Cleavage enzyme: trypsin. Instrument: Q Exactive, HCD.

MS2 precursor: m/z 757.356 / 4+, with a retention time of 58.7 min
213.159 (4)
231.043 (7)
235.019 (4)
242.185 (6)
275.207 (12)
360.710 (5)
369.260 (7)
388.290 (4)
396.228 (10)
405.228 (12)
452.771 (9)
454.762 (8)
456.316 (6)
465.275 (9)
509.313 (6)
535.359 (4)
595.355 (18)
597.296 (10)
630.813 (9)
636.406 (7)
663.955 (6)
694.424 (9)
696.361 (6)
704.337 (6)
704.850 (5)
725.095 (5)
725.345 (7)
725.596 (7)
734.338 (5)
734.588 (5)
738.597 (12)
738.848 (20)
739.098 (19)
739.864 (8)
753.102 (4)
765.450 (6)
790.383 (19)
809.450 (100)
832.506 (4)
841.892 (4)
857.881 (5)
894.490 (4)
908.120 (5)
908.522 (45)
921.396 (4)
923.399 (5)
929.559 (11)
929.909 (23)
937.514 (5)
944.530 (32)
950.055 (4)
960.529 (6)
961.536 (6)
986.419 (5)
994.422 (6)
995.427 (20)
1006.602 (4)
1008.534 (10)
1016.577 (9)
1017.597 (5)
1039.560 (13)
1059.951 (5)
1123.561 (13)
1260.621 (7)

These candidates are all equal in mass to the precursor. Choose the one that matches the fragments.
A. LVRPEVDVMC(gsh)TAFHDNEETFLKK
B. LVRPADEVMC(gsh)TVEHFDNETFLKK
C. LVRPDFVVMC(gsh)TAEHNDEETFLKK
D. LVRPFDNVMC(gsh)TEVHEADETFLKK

A fits best.

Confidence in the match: 90%
Identified fragments:
  809.45 b7
  908.52 b8
  790.38 y13++
  595.36 b5
  1039.56 b9
  1123.56 y9
  405.23 b7++
  275.21 y2
  1008.53 y8
  630.81 y10++
  694.42 b6
  739.86 y12++
  454.76 b8++
  1260.62 y10
  369.26 b3
  636.41 y5
  765.45 y6
  242.19 int LK
  994.42 y14++
  1059.95 y15++
  388.29 y3
  535.36 y4
  753.10 precursor-NH3++++
  213.16 b2
  894.49 y7